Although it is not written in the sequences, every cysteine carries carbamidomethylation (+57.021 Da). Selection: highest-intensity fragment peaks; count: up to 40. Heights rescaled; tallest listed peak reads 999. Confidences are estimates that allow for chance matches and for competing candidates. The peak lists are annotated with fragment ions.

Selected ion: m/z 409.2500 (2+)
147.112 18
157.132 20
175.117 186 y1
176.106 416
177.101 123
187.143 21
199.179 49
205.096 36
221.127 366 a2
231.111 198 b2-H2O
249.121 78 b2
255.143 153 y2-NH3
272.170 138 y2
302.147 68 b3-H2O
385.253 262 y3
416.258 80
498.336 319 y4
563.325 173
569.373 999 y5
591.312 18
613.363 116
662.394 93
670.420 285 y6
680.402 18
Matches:
* FTALLPR | 0.99
Modifications: none
Molecular formula: C39H64N10O9
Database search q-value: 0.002
Neutral mass: 816.485 Da

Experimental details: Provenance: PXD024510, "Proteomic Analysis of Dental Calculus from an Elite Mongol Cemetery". Sample conditions: organism: Homo sapiens; material: dental calculus (archaeological); extract: SP3 protein extraction, trypsin digest. Digest: trypsin. The mass spectrometer used for acquisition was Q Exactive.